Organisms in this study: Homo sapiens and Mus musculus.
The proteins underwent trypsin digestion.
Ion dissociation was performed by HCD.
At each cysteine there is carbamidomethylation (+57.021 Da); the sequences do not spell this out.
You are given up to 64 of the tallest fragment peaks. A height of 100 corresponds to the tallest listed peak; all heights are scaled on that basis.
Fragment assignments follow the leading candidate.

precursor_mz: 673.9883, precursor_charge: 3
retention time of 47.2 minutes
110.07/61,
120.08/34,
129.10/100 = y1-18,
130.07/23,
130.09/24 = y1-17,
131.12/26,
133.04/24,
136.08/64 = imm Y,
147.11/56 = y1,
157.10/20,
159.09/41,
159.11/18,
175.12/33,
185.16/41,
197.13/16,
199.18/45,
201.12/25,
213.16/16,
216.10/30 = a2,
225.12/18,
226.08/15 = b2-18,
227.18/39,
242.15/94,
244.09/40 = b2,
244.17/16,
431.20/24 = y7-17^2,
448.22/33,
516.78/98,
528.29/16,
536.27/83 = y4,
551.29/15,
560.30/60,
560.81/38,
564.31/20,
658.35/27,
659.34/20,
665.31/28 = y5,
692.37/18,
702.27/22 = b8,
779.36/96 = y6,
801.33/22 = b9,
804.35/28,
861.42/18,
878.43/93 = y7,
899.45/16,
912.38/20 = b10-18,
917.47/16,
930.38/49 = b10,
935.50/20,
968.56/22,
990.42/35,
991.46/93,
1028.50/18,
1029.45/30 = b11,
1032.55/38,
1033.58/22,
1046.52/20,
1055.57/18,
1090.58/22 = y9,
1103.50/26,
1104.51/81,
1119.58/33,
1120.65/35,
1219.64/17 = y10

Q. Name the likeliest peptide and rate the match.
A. NETGGGEGVEVLVNEPYEK (prob. 99%)

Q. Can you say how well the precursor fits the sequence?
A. By calculation the m/z is 673.9884, which means an error of -0.1 ppm.

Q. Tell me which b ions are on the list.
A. b2, b8, b9, b10 and b11.

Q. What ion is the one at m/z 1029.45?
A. m/z 1029.45 is labelled b11, which refers to the first 11 residues (NETGGGEGVEV), charge 1+.